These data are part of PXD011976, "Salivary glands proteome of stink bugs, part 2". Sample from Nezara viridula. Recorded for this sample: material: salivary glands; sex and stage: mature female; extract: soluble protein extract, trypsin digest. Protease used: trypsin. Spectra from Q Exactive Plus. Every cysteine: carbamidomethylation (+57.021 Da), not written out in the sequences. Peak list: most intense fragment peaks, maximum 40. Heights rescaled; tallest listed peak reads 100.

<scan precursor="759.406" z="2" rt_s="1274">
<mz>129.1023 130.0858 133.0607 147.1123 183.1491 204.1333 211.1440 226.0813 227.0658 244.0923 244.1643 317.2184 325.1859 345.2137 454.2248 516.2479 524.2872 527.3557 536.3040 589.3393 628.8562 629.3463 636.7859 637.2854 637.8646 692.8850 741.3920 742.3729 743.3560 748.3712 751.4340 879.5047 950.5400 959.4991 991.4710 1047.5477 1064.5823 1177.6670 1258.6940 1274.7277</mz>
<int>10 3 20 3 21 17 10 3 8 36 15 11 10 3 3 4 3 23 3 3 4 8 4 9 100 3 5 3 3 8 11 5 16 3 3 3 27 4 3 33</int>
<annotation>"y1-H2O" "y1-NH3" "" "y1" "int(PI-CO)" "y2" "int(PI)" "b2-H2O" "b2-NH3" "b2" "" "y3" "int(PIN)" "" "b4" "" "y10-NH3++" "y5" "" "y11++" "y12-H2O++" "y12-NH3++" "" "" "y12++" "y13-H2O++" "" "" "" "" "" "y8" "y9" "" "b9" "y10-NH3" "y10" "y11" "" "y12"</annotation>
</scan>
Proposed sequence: DQPINAQSHPILGK (0.99)
Modified residues: none | Molecular formula: C66H108N20O21 | Calculated mass: 1516.7998 Da | Backbone bonds with an ion: 9 of 13 | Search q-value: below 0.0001 | Protein's organism: Nezara viridula